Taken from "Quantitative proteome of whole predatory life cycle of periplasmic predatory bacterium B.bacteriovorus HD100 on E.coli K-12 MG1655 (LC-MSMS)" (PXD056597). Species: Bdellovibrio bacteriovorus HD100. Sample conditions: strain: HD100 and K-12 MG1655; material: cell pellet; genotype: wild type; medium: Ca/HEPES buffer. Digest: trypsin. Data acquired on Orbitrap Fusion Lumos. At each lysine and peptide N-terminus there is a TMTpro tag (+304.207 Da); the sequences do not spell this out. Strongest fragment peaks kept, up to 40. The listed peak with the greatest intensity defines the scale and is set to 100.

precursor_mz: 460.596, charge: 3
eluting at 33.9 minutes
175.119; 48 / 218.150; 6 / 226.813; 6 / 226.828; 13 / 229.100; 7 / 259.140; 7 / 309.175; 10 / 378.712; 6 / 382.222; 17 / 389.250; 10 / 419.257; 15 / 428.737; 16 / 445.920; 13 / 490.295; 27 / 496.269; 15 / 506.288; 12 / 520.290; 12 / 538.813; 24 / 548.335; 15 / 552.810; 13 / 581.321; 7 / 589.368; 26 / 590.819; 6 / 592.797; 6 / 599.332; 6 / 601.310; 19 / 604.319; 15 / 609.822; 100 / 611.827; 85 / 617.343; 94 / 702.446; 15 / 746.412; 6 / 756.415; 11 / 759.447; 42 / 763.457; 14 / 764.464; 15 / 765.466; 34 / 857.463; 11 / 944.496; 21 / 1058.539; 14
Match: NSTRPMLTR
Confidence in the match: near certain, 99%
Molecular formula: C51[13C]7H103N17[15N]2O17S | Calculated monoisotopic mass: 1378.7676 Da | Intensity explained: 37% | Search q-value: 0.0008 | Protein match: Tyrosine--tRNA ligase (tyrS, Q6MNQ2) | Precursor neutral mass: 1378.766 Da
Labelled peaks:
175.119; 48 [y1] / 218.150; 6 [none] / 226.813; 6 [none] / 226.828; 13 [none] / 229.100; 7 [none] / 259.140; 7 [y2-NH3] / 309.175; 10 [y5(2+)] / 378.712; 6 [y6-NH3(2+)] / 382.222; 17 [b4(2+)] / 389.250; 10 [y3] / 419.257; 15 [b1] / 428.737; 16 [none] / 445.920; 13 [none] / 490.295; 27 [none] / 496.269; 15 [b6(2+)] / 506.288; 12 [b2] / 520.290; 12 [y4] / 538.813; 24 [none] / 548.335; 15 [none] / 552.810; 13 [b7(2+)] / 581.321; 7 [none] / 589.368; 26 [none] / 590.819; 6 [none] / 592.797; 6 [none] / 599.332; 6 [y5-H2O] / 601.310; 19 [none] / 604.319; 15 [none] / 609.822; 100 [none] / 611.827; 85 [none] / 617.343; 94 [y5] / 702.446; 15 [none] / 746.412; 6 [b4-NH3] / 756.415; 11 [y6-NH3] / 759.447; 42 [none] / 763.457; 14 [none] / 764.464; 15 [none] / 765.466; 34 [none] / 857.463; 11 [y7-NH3] / 944.496; 21 [y8-NH3] / 1058.539; 14 [none]